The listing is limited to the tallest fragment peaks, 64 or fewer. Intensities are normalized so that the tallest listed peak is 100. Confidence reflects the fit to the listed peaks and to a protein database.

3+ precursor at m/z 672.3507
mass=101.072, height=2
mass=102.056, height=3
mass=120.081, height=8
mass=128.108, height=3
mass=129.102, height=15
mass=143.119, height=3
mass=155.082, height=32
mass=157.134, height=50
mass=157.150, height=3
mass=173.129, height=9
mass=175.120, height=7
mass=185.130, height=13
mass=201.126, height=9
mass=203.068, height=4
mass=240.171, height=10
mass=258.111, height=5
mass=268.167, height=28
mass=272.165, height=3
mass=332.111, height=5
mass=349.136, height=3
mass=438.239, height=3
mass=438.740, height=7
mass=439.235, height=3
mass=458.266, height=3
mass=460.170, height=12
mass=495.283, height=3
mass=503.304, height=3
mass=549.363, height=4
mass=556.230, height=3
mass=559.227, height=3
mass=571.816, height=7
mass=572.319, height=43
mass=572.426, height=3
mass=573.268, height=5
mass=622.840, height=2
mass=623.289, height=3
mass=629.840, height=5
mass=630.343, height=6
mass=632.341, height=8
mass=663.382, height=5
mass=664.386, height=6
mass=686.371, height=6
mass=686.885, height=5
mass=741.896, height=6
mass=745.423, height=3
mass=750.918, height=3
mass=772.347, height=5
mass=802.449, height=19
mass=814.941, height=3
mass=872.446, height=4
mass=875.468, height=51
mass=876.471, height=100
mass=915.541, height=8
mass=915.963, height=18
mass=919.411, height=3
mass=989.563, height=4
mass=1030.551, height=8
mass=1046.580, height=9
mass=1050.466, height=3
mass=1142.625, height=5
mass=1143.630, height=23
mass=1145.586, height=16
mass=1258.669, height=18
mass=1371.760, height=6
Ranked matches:
#1 AISDEQILDDLGIEEAKR: 0.99
Mods: none
Precursor mass error: +4.2 ppm
Bonds covered: 13 of 17
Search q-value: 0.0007
Source protein: Polyribonucleotide nucleotidyltransferase (pnp, A0A1M6B5I4)
Residues: 369-386
Measured neutral mass: 2014.030 Da
Termini: one end was not made by the enzyme
Order not shown by the fragments: A1-I2, E5-Q6, E15-K17
Matched peaks:
175.120	y1
503.304	y4
632.341	y5
745.423	y6
802.449	y7
915.541	y8
458.266	y8^2
1030.551	y9
1145.586	y10
1258.669	y11
629.840	y11^2
1371.760	y12
686.371	y12^2
814.941	y14^2
872.446	y15^2
915.963	y16^2
185.130	b2
272.165	b3
741.896	y13-17^2
157.134	a2
332.111	int SDE
460.170	int SDEQ
101.072	imm(Q)
102.056	imm(E)
630.343	y11^2+i

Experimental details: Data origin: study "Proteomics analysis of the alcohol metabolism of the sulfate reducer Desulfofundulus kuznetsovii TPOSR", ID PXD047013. The biological material was derived from Desulfofundulus sp. TPOSR. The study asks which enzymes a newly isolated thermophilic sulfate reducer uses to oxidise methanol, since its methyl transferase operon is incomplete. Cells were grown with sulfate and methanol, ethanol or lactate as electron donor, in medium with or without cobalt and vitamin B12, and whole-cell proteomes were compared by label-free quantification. Sample conditions: strain: TPOSR (DSM 110707); genome: GCF_011393055.1; material: cells; treatment: methanol (20 mM) as electron donor; time: mid-exponential phase. Enzymatic digestion was performed using trypsin. Instrument: Orbitrap Exploris 480, HCD.